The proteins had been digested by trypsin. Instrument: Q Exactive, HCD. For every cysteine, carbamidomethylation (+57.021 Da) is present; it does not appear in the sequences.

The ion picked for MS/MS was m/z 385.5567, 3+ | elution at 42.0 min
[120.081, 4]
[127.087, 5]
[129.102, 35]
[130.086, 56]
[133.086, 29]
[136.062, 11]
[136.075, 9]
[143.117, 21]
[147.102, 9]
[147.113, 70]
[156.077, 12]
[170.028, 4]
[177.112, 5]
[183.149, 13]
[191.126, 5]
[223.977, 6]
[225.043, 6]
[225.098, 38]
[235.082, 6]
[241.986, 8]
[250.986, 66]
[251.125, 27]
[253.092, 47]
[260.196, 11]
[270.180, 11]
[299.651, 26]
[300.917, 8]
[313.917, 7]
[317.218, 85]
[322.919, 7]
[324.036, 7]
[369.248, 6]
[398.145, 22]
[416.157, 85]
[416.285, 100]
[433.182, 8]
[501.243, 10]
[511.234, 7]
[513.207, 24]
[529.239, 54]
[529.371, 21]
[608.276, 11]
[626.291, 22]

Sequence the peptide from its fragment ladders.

At charge 3+, a precursor m/z of 385.5567 gives a neutral mass of 1153.648 Da.

Starting from water plus a proton (19.018), the y series reads from the C-terminus:
y1 147.113: +128.095 = K
y2 260.196: +113.083 = L/I
y3 317.218: +57.022 = G
y4 416.285: +99.067 = V
y5 529.371: +113.086 = L/I
MH+ minus the last y ion: 625.28 = residues not identified by this step

Beginning at a proton (1.007), read the b ions from the N-terminus:
b2 253.092: +252.085 = a gap consistent with D + H
b3 416.157: +163.065 = Y
b4 529.239: +113.082 = L/I
b5 626.291: +97.052 = P

So far the sequence reads [252.085 Da]YLPLVGLK, with masses in place of the unread parts. Each L may be isoleucine.

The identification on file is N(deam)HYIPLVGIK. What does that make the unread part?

Gap 252.085 -> N(deam)H (252.086)
Peptide mass: 1153.650 Da (calculated).

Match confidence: 0.99
Fragment annotation: 129.102 -> y1-H2O, 130.086 -> y1-NH3, 136.075 -> imm Y, 147.113 -> y1, 225.098 -> a2, 235.082 -> b2-H2O, 253.092 -> b2, 260.196 -> y2, 270.180 -> internal LVG, 317.218 -> y3, 398.145 -> b3-H2O, 416.157 -> b3, 416.285 -> y4, 501.243 -> a4, 511.234 -> b4-H2O, 529.239 -> b4, 529.371 -> y5, 608.276 -> b5-H2O, 626.291 -> b5